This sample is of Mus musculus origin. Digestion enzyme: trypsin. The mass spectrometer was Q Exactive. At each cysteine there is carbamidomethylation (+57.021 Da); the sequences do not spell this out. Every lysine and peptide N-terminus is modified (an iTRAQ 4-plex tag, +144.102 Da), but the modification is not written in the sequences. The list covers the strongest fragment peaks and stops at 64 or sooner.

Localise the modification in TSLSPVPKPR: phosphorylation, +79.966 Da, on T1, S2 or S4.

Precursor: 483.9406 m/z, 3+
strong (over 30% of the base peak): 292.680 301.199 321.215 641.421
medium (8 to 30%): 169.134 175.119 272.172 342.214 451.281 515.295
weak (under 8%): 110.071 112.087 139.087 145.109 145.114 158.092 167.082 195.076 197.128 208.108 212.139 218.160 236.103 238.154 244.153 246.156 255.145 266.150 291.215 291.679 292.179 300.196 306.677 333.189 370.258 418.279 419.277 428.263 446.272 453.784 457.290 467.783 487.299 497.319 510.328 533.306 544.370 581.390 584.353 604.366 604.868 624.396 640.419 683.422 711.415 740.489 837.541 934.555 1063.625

For b_2 at 333.189 and b_3 at 446.272, S4 gives a match and placement on S2 gives none. Putting the modification on S4 matches b_1 at 246.156, b_2 at 333.189 and b_3 at 446.272; putting it on T1 does not. site: S4 | peptide: TSLS(ph)PVPKPR.

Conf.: very high
Peak assignments: 112.087 (imm. R-NH3), 145.109 (tag ion), 158.092 (y_1-NH3), 169.134 (int(PV-CO)), 175.119 (y_1), 197.128 (int(PV)), 218.160 (a_1), 246.156 (b_1), 255.145 (y_2-NH3), 272.172 (y_2), 321.215 (y_4 2+), 333.189 (b_2), 370.258 (int(PK)), 418.279 (a_3), 419.277 (y_6 2+), 428.263 (b_3-H2O), 446.272 (b_3), 451.281 (prec-H3PO4 3+), 453.784 (y_7-H3PO4 2+), 510.328 (y_8-H3PO4 2+), 515.295 (b_4-H3PO4), 544.370 (y_3), 624.396 (y_4-NH3), 641.421 (y_4), 711.415 (b_6-H3PO4), 740.489 (y_5), 837.541 (y_6)